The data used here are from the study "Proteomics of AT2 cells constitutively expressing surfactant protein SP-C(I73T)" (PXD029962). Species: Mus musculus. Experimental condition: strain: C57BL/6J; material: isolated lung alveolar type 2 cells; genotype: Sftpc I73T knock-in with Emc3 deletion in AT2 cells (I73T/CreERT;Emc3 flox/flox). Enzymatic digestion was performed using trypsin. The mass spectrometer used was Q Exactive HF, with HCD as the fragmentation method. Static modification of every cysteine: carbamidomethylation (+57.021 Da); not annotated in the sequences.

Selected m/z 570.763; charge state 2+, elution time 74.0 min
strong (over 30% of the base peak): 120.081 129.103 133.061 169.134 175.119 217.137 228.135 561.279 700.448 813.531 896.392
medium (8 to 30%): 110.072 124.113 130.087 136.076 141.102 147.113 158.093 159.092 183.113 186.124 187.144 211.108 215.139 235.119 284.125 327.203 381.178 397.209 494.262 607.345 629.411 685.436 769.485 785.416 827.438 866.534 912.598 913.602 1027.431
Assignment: IMGYDWAER (confidence 99%)
Calculated monoisotopic mass: 1139.5070 Da; Intensity explained: 29%; Cleavages seen: 4 of 8; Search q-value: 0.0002; Organism: Mus musculus; Order not fixed by the main ion series: G3-D5, W6-E8
Assigned peaks:
- y7, 896.39
- y4, 561.28
- y1, 175.12
- a2, 217.14
- Imm-Y, 136.08
- y8, 1027.43
- Imm-W, 159.09
- y1-NH3, 158.09